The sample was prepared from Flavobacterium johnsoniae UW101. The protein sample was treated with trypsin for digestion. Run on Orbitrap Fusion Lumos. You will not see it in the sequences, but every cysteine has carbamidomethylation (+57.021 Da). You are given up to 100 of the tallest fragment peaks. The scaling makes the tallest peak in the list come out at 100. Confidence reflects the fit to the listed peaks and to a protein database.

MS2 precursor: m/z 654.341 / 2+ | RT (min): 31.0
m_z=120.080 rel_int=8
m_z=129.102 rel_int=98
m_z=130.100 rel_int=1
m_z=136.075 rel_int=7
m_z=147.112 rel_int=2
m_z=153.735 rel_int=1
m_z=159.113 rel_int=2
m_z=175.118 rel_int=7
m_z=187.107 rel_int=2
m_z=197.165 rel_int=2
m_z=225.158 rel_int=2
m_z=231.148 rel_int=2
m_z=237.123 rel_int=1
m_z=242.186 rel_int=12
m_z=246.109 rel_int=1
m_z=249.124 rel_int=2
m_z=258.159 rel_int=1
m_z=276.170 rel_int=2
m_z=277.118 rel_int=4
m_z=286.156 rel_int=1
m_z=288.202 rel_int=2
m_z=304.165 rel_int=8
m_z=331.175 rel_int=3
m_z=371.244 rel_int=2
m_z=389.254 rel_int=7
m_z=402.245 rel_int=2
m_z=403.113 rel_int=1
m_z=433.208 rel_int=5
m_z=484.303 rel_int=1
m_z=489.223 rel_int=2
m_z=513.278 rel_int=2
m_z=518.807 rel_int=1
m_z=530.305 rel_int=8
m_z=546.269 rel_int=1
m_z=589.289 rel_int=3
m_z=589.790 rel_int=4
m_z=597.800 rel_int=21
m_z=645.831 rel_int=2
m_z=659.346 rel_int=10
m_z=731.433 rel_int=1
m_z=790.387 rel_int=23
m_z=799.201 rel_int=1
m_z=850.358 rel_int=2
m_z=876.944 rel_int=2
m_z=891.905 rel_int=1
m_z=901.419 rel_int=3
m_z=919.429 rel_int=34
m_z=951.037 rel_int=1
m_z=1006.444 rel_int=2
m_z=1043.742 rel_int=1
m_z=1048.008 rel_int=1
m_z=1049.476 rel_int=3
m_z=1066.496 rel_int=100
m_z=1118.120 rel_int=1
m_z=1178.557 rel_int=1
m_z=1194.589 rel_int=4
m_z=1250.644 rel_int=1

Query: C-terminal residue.
Arginine, R.

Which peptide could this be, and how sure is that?
IKFEMEQNLR
Match confidence: very strong

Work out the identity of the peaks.
* 175.118 = y1
* 288.202 = y2
* 402.245 = y3
* 530.305 = y4
* 659.346 = y5
* 790.387 = y6
* 919.429 = y7
* 1066.496 = y8
* 1194.589 = y9
* 597.800 = y9^2
* 242.186 = b2
* 389.254 = b3
* 513.278 = y4-NH3
* 901.419 = y7-H2O
* 1049.476 = y8-NH3
* 589.289 = y9-NH3^2
* 225.158 = b2-NH3
* 371.244 = b3-H2O
* 645.831 = prec-NH3^2
* 249.124 = internal FE-CO
* 276.170 = internal KF
* 277.118 = internal FE
* 120.080 = Imm-F
* 589.790 = y9-NH3^2 13C

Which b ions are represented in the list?
b2 and b3.

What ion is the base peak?
Identity of m/z 1066.496: y8 - the last 8 residues (FEMEQNLR), charge 1+.

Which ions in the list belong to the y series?
y1, y2, y3, y4, y5, y6, y7, y8 and y9.

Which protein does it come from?
Keratin, type I cytoskeletal 9 (KRT9, P35527, Homo sapiens), residues 241 to 250.